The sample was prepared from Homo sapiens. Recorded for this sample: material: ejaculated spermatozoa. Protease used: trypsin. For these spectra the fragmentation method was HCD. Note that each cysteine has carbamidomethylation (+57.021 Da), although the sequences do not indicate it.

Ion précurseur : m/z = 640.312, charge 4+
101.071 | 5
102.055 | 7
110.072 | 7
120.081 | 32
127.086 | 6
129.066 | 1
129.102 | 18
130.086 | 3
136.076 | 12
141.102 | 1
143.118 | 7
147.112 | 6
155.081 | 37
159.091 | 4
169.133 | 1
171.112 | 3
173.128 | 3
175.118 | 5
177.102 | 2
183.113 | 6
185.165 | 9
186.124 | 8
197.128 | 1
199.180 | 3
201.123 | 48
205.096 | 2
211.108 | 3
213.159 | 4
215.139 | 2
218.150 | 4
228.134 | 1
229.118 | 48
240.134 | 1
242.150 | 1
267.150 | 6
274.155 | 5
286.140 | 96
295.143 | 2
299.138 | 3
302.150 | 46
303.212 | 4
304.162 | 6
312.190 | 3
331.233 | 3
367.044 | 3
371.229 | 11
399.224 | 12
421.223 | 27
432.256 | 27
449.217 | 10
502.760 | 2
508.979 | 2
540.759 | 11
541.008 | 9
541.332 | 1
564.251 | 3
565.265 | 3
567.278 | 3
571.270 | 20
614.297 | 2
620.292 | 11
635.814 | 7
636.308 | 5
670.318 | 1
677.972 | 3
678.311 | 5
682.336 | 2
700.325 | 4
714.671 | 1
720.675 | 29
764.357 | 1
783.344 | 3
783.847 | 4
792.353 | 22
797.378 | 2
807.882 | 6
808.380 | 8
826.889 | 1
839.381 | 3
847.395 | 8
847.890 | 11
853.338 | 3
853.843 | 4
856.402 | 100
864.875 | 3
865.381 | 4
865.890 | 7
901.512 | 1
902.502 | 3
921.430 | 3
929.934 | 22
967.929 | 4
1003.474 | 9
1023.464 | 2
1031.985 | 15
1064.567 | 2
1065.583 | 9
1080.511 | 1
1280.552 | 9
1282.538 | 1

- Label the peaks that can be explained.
  856.402: y14++ | 286.140: b3 | 201.123: a2 | 229.118: b2 | 302.150: PGF internal | 155.081: PG internal | 120.081: imm(F) | 720.675: y18+++ | 432.256: y3 | 929.934: y15++ | 571.270: y14+++ | 129.102: y1-H2O | 1031.985: y17++ | 399.224: b4 | 371.229: a4 | 847.890: y14-NH3++ | 620.292: y15+++ | 449.217: PGFF internal | 1003.474: y16++ | 847.395: y14-H2O++ | 808.380: y13++ isotope | 110.072: imm(H) | 143.118: LG-CO internal | 102.055: imm(E) | 635.814: y10++ | 147.112: y1 | 807.882: y13++ | 127.086: PG-CO internal | 267.150: FF-CO internal | 101.071: imm(Q) | 303.212: y2 | 700.325: y11++ | 921.430: y15-NH3++ | 211.108: b2-H2O | 130.086: y1-NH3 | 171.112: LG internal | 567.278: y9++ | 502.760: y8++ | 295.143: FF internal | 1023.464: y17-NH3++ | 177.102: GF-CO internal | 205.096: GF internal | 764.357: y12++ | 1080.511: y18++

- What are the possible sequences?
  DLGLPGFFPSQEHEATREDERK, 99%

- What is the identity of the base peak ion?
  The ion observed at m/z 856.402 is y14++. It represents the last 14 residues (PSQEHEATREDERK), charge 2+.

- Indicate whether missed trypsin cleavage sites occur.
  2 (after R17 and R21).

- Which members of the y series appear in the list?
  y1, y2, y3, y8, y9, y10, y11, y12, y13, y14, y15, y16, y17 and y18.

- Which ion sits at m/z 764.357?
  The ion y12++ accounts for m/z 764.357: the last 12 residues (QEHEATREDERK), charge 2+.